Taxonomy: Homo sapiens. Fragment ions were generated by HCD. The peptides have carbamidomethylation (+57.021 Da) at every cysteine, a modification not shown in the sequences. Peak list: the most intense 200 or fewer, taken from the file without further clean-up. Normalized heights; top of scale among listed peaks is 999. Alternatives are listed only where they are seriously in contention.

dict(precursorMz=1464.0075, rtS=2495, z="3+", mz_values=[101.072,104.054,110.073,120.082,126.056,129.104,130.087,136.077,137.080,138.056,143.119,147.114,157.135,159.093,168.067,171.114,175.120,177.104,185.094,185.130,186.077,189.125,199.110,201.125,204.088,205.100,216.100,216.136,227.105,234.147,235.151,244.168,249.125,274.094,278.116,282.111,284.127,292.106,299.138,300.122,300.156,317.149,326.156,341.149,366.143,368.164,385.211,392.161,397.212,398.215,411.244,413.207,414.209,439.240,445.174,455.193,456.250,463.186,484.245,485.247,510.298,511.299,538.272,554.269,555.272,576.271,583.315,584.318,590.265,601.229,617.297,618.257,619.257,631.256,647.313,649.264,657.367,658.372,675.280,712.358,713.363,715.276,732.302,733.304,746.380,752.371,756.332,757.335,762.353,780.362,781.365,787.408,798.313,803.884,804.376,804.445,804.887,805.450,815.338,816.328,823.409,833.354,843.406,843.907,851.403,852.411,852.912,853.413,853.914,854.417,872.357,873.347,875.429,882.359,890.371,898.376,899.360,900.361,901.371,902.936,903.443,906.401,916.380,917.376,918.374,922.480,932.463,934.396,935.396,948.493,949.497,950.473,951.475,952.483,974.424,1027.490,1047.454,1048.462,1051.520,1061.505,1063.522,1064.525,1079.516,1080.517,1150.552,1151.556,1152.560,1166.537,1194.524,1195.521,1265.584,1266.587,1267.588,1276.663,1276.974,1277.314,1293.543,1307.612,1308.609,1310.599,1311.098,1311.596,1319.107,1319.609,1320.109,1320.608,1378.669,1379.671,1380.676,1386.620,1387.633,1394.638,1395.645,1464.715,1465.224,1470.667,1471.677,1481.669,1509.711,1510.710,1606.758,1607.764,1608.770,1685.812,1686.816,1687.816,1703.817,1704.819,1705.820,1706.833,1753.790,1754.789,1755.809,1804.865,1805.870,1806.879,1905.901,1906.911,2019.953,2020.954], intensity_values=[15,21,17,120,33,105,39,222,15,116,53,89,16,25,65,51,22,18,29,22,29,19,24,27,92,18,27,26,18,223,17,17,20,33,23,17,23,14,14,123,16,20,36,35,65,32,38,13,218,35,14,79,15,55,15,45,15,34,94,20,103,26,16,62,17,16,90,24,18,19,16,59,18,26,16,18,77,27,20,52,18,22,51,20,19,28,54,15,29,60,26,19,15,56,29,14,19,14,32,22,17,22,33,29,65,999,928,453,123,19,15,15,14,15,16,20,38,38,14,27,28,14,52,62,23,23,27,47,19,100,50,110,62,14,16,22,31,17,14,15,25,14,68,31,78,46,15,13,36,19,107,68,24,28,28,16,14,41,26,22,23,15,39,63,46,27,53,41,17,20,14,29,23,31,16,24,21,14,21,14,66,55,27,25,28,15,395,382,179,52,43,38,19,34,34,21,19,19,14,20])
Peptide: GFYPSDIAVEWESSGQPENNYNTTPPMLDSDGSFFLYSK (90%)
Formula: C198H277N45O67S | Mass error: +14.4 ppm | Matched intensity: 79% | Observed mass: 4389.001 Da | Order not fixed by the main ion series: G1-F2, P4-I7, W11-E12, S14-Q16, P17-Y21, L28-D29, G32-F34
Matched peaks:
y15++: 852.411
y15++ isotope: 852.912
y15++ 2nd isotope: 853.413
y15+: 1703.817
y15+ isotope: 1704.819
y2+: 234.147
Imm-Y: 136.077
y3+: 397.212
y15+ 2nd isotope: 1705.820
y15++ 3rd isotope: 853.914
int(PSD): 300.122
Imm-F: 120.082
b9+: 950.473
y1-H2O+: 129.104
y4+: 510.298
y8+: 948.493
int(PSDIA): 484.245
int(PSDIAV): 583.315
y1+: 147.114
int(PSDI): 413.207
y10+: 1150.552
y5+: 657.367
b10+: 1079.516
y14+: 1606.758
b8+: 851.403
y23++ isotope: 1319.609
b9+ isotope: 951.475
int(PPMLD): 554.269
b7+: 780.362
int(PENNY): 618.257
y14++: 803.884
y14+ isotope: 1607.764
int(PPML): 439.240
y12+: 1378.669
int(AV-CO): 143.119
y15+ 3rd isotope: 1706.833
int(AV): 171.114
int(PENNYN): 732.302
y8+ isotope: 949.497
y10+ isotope: 1151.556
y23++ 2nd isotope: 1320.109
int(PENN): 455.193
b16+: 1753.790
y12+ isotope: 1379.671
y23++: 1319.107
y1-NH3+: 130.087
b16+ isotope: 1754.789
int(PPM): 326.156
y3+ isotope: 398.215
int(PEN): 341.149
int(YPSD): 463.186
y16+: 1804.865
y16+ isotope: 1805.870
y15-H2O++: 843.406
b3+: 368.164
b10+ isotope: 1080.517
y15-H2O++ isotope: 843.907
b7-H2O+: 762.353
b12+: 1394.638
int(PS): 185.094
y15-H2O+ isotope: 1686.816
y16++ isotope: 903.443
a7+: 752.371
y23++ 3rd isotope: 1320.608
y16++: 902.936
int(NT): 216.100
y14+ 2nd isotope: 1608.770
b9-H2O+: 932.463
y5+ isotope: 658.372
y2-H2O+: 216.136
y4+ isotope: 511.299
b7+ isotope: 781.365
Imm-W: 159.093
y15-H2O+: 1685.812
y9+: 1063.522
int(PSDIAV) isotope: 584.318
y3++: 199.110
int(NY): 278.116
y23-NH3++ isotope: 1311.098
a9+: 922.480
b12+ isotope: 1395.645
y23-NH3++: 1310.599
int(IA): 185.130
y13+: 1509.711
Imm-M: 104.054
y16+ 2nd isotope: 1806.879
y18+ isotope: 2020.954
int(PENNYN) isotope: 733.304
int(PSDIA) isotope: 485.247
int(NTT): 317.149
y6-NH3+: 787.408
y17+: 1905.901
y17+ isotope: 1906.911
int(PE): 227.105
b6-H2O+: 649.264
b2+: 205.100
int(PENNY) isotope: 619.257
a2+: 177.104
a8+: 823.409
y2+ isotope: 235.151
y12+ 2nd isotope: 1380.676
int(PSD-H2O): 282.111
int(PPMLD) isotope: 555.272
int(DIA): 300.156
int(IA-CO): 157.135
int(EWE): 445.174
y23-NH3++ 2nd isotope: 1311.596
b10-H2O+: 1061.505
y15-H2O+ 2nd isotope: 1687.816
y10+ 2nd isotope: 1152.560
int(PSDI) isotope: 414.209
Imm-Y isotope: 137.080
Imm-Q: 101.072
y9+ isotope: 1064.525
y13+ isotope: 1510.710
a10+: 1051.520
y18+: 2019.953
b9+ 2nd isotope: 952.483
int(NTT-H2O): 299.138
b13+: 1481.669
int(NNY): 392.161